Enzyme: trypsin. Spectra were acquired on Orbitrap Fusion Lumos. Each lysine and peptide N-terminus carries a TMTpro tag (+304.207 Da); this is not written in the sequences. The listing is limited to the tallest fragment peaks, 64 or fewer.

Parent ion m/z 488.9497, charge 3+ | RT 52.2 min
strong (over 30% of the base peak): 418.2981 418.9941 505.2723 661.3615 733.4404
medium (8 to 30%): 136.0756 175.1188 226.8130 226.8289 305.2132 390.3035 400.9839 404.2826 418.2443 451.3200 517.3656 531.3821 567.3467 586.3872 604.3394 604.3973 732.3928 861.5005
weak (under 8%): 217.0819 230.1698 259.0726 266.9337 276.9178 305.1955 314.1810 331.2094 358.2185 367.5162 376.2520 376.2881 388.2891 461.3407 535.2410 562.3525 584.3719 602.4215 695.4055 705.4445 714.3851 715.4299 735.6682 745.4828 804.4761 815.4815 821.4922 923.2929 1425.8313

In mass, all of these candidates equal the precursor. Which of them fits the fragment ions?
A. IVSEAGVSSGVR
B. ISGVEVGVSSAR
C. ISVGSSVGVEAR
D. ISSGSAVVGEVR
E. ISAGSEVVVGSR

Final answer: A, IVSEAGVSSGVR. Matched b and y ions by option: 13 for A, 3 for B, 3 for C, 2 for D and 3 for E.

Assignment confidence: confident, 99%
Matched peaks:
175.1188 → y1+
331.2094 → y3+
418.2443 → y4+
505.2723 → y5+
604.3394 → y6+
661.3615 → y7+
732.3928 → y8+
418.2981 → b1+
517.3656 → b2+
604.3973 → b3+
733.4404 → b4+
804.4761 → b5+
861.5005 → b6+
314.1810 → y3-NH3+
714.3851 → y8-H2O+
586.3872 → b3-H2O+
715.4299 → b4-H2O+
390.3035 → a1+
705.4445 → a4+
217.0819 → int(SE)
305.2132 → intact tag